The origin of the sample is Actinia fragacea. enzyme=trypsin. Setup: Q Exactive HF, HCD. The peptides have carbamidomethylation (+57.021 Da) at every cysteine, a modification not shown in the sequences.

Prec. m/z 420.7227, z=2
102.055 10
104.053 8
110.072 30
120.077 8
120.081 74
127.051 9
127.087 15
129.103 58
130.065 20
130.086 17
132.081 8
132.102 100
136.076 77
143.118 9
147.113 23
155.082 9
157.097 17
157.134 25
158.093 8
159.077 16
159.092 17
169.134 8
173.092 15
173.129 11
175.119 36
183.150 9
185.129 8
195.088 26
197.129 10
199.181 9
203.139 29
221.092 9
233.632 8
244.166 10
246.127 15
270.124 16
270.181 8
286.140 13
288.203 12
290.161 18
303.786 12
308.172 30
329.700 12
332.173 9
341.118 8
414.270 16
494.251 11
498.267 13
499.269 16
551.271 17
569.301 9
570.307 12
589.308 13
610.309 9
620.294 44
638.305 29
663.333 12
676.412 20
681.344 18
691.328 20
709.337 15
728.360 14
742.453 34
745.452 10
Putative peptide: HGLWGSAL
Probability correct: 99%
Modified residues: none
Formula: C39H57N11O10
Precursor mass error: +2.2 ppm
Bond coverage: 6 of 7
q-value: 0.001
Protein: Betaine--homocysteine S-methyltransferase 1-like isoform X1 (LOC116297504, A0A6P8I1E8)
Location: 325-332
Residues the ladder does not order: H1-G2
Peak annotations: immonium H 110.072; y1 132.102; immonium W 159.092; y2-H2O 185.129; b2 195.088; y2 203.139; b3-H2O 290.161; b3 308.172; b4 494.251; b5 551.271; a6 610.309; b6-H2O 620.294; b6 638.305; a7 681.344; b7-H2O 691.328; b7 709.337